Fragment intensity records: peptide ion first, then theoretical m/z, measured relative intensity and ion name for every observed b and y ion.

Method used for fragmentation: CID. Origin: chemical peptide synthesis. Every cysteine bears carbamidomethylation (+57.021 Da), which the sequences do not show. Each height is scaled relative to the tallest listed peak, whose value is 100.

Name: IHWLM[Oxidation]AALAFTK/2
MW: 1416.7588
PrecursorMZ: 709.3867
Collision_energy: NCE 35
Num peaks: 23
248.160 3 y2
251.150 36 b2
395.229 7 y3
437.230 30 b3
466.266 9 y4
512.276 2 b9^2
550.314 6 b4
579.350 8 y5
584.315 4 y10^2
636.334 1 b11^2
650.387 6 y6
652.845 61 y11^2
697.349 5 b5
721.424 7 y7
768.386 4 b6
839.423 7 b7
868.460 19 y8
952.507 8 b8
981.544 34 y9
1023.544 9 b9
1167.623 100 y10
1170.613 7 b10
1271.661 2 b11

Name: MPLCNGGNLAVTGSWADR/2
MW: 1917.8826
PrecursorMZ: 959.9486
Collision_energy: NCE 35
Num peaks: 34
342.185 5 b3
361.183 6 y3
502.215 5 b4
538.280 2 y10^2
547.262 16 y4
616.258 8 b5
634.294 10 y5
652.323 2 y13^2
673.280 5 b6
691.316 39 y6
709.345 2 y14^2
730.301 3 b7
789.360 5 y15^2
792.363 100 y7
844.344 9 b8
845.902 10 y16^2
891.432 57 y8
894.428 35 y17^2
962.469 4 y9
1028.465 11 b10
1075.553 21 y10
1127.534 21 b11
1189.596 12 y11
1228.581 13 b12
1246.617 13 y12
1285.603 6 b13
1303.639 28 y13
1372.635 2 b14
1417.682 24 y14
1558.714 2 b15
1577.713 19 y15
1629.751 3 b16
1690.797 6 y16
1744.778 9 b17

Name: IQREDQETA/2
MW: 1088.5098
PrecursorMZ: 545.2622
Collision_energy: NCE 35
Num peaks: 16
191.103 13 y2
242.150 6 b2
320.145 4 y3
385.693 2 b6^2
398.251 6 b3
448.204 5 y4
450.215 12 b7^2
500.738 100 b8^2
527.294 21 b4
563.231 1 y5
642.321 14 b5
692.273 2 y6
770.379 15 b6
848.374 12 y7
899.422 41 b7
976.433 1 y8

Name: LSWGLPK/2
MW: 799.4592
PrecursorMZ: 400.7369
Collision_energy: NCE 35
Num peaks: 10
201.123 33 b2
244.166 14 y2
300.679 9 y5^2
344.195 1 y6^2
357.250 2 y3
414.271 16 y4
444.224 2 b4
557.308 6 b5
600.350 100 y5
687.382 31 y6

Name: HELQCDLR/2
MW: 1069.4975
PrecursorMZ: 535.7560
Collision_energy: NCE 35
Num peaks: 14
175.119 4 y1
267.109 17 b2
288.203 82 y2
380.193 3 b3
402.705 6 y6^2
403.230 4 y3
467.227 3 y7^2
508.251 6 b4
563.261 6 y4
691.319 11 y5
783.309 100 b6
804.403 52 y6
896.393 3 b7
933.446 21 y7

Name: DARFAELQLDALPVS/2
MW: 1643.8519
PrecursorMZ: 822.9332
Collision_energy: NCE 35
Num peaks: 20
302.171 29 y3
415.255 6 y4
561.278 3 b5
580.291 1 b10^2
601.319 2 y6
615.809 14 b11^2
672.351 12 b12^2
690.321 5 b6
714.403 11 y7
720.878 10 b13^2
770.412 30 b14^2
803.405 7 b7
842.462 4 y8
931.463 7 b8
955.546 3 y9
1044.547 9 b9
1084.589 1 y10
1159.574 4 b10
1230.611 14 b11
1343.695 100 b12

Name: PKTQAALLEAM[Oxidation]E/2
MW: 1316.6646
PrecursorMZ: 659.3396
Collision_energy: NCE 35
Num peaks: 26
226.155 9 b2
295.096 33 y2
299.171 2 b6^2
327.203 4 b3
355.713 5 b7^2
366.133 32 y3
412.255 4 b8^2
455.261 9 b4
476.777 23 b9^2
495.176 28 y4
512.295 22 b10^2
526.298 41 b5
585.813 82 b11^2
597.336 65 b6
608.260 76 y5
610.813 13 y11^2
710.420 93 b7
721.344 40 y6
792.381 60 y7
823.504 100 b8
863.418 9 y8
952.546 84 b9
991.477 6 y9
1023.583 46 b10
1092.524 8 y10
1170.619 28 b11